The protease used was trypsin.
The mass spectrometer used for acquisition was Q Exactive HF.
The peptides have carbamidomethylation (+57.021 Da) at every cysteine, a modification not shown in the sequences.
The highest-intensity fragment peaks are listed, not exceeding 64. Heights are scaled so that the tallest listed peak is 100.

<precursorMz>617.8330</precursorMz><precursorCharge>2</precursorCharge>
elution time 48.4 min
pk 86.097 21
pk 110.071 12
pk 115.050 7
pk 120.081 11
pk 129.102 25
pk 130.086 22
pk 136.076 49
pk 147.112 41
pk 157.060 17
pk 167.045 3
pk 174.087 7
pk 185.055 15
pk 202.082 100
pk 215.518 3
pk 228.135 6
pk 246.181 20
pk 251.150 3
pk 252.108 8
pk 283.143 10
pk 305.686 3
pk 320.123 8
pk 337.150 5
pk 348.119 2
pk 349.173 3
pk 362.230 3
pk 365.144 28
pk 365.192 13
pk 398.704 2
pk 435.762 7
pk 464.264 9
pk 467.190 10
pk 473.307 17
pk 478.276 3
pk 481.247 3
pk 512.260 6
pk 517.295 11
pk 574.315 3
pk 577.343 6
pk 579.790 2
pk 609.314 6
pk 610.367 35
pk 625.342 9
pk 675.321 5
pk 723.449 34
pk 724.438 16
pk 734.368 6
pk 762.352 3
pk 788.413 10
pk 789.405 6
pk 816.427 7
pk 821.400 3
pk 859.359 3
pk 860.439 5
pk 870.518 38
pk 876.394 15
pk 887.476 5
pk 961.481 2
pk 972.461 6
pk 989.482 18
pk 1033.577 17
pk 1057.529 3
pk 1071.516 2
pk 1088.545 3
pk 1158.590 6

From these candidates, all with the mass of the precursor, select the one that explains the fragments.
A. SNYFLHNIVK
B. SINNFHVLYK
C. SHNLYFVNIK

(A)

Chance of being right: 99%
Interpreted peaks: [(147.112, "y(1)"), (246.181, "y(2)"), (473.307, "y(4)"), (610.367, "y(5)"), (305.686, "y(5)^2"), (723.449, "y(6)"), (362.230, "y(6)^2"), (870.518, "y(7)"), (435.762, "y(7)^2"), (1033.577, "y(8)"), (517.295, "y(8)^2"), (574.315, "y(9)^2"), (202.082, "b(2)"), (365.144, "b(3)"), (762.352, "b(6)"), (876.394, "b(7)"), (989.482, "b(8)"), (1088.545, "b(9)"), (129.102, "y(1)-H2O"), (130.086, "y(1)-NH3"), (185.055, "b(2)-NH3"), (348.119, "b(3)-NH3"), (972.461, "b(8)-NH3"), (1071.516, "b(9)-NH3"), (174.087, "a(2)"), (337.150, "a(3)"), (961.481, "a(8)"), (609.314, "prec-NH3^2"), (228.135, "int(NI)"), (251.150, "int(LH)"), (252.108, "int(HN)"), (365.192, "int(LHN)"), (464.264, "int(HNIV)"), (478.276, "int(LHNI)"), (512.260, "int(FLHN)"), (86.097, "imm L/I"), (110.071, "imm H"), (120.081, "imm F"), (136.076, "imm Y")]